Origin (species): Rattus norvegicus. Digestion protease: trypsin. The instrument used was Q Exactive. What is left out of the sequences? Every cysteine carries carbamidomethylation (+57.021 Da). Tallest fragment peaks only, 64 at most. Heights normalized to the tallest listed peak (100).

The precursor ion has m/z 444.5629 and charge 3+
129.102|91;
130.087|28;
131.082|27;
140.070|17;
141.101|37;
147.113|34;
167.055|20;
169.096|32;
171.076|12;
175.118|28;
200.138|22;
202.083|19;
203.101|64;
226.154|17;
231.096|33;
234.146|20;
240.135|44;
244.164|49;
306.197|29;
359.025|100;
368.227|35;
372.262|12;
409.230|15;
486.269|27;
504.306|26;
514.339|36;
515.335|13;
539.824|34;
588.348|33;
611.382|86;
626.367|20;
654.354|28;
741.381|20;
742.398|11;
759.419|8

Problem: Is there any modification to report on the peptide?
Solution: No, none to report.

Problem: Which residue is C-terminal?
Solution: Residue: lysine (K).

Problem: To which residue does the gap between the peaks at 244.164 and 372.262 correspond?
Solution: A difference of 128.098 is observed; it matches lysine (K), residue mass 128.095.

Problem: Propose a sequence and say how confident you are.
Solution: TENSTSTPAAKPK
Certainty: 0.99

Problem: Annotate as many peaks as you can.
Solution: y(1)-H2O = 129.102, y(6) = 611.382, a(2) = 203.101, y(2) = 244.164, int PAA = 240.135, y(5) = 514.339, int PAAK = 368.227, y(1) = 147.113, b(2) = 231.096, y(6)²⁺ = 306.197, y(1)-NH3 = 130.087, y(2)-H2O = 226.154, y(3) = 372.262

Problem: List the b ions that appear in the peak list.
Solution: b2.

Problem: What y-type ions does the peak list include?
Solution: y1, y2, y3, y5 and y6.

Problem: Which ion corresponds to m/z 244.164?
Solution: You are looking at y(2) at m/z 244.164, which corresponds to the last 2 residues (PK), charge 1+.